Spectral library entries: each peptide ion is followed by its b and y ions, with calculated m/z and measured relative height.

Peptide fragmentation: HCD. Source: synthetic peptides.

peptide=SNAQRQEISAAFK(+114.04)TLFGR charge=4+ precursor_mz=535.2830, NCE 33
175.119	8	y1
202.082	31	b2
232.140	22	y2
273.119	10	b3
279.143	3	b5^2
343.172	2	b6^2
379.209	51	y3
401.178	2	b4
407.694	8	b7^2
418.243	10	y6^2
464.236	4	b8^2
491.777	24	y7^2
492.293	51	y4
507.752	2	b9^2
527.296	14	y8^2
543.270	2	b10^2
557.279	5	b5
562.814	3	y9^2
593.341	100	y5
606.330	9	y10^2
622.671	1	y15^3
646.350	7	y16^3
662.872	3	y11^2
684.364	3	y17^3
685.338	5	b6
814.380	23	b7
835.478	30	y6
927.464	7	b8
982.547	23	y7
1014.496	2	b9
1053.584	11	y8
1085.533	2	b10
1124.621	3	y9
1156.571	3	b11
1211.653	4	y10
1303.639	1	b12

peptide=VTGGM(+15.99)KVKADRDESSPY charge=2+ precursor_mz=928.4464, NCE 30
279.134	100	y2
366.166	14	y3
462.202	11	b5
590.297	11	b6
637.830	16	b12^2
689.365	31	b7
697.849	7	y12^2
702.351	11	b13^2
745.867	16	b14^2
789.383	57	b15^2
799.878	7	y14^2
828.388	45	y15^2
837.909	21	b16^2
853.369	41	y7
878.912	42	y16^2
968.396	15	y8
1003.524	14	b10
1039.433	48	y9
1167.528	75	y10
1266.596	36	y11
1274.652	10	b12
1394.691	13	y12
1577.759	8	b15

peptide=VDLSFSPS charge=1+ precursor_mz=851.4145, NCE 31
203.103	100	y2
215.103	24	b2
290.135	45	y3
328.187	17	b3
415.219	17	b4
562.287	8	b5
649.319	9	b6

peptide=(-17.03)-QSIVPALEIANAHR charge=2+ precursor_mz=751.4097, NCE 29
175.119	7	y1
312.155	14	b3
411.224	30	b4
462.257	4	y8^2
497.258	6	y4
497.775	2	y9^2
508.277	4	b5
546.301	100	y10^2
568.295	14	y5
579.314	5	b6
595.836	7	y11^2
681.379	15	y6
692.398	2	b7
810.422	21	y7
923.506	16	y8
994.543	8	y9
1091.596	95	y10
1190.642	1	b12

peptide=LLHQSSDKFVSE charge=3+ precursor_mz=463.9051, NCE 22
148.060	100	y1
227.175	5	b2
235.092	76	y2
246.650	2	b4^2
290.166	5	b5^2
333.682	6	b6^2
364.234	10	b3
391.196	8	b7^2
455.243	8	b8^2
492.293	6	b4
513.741	1	y9^2
528.777	43	b9^2
578.311	82	b10^2
579.325	24	b5
582.270	18	y10^2
609.324	6	y5
621.828	77	b11^2
638.812	29	y11^2
666.357	2	b6
724.351	14	y6
781.384	5	b7
811.383	4	y7
898.415	2	y8
909.479	4	b8
1056.547	3	b9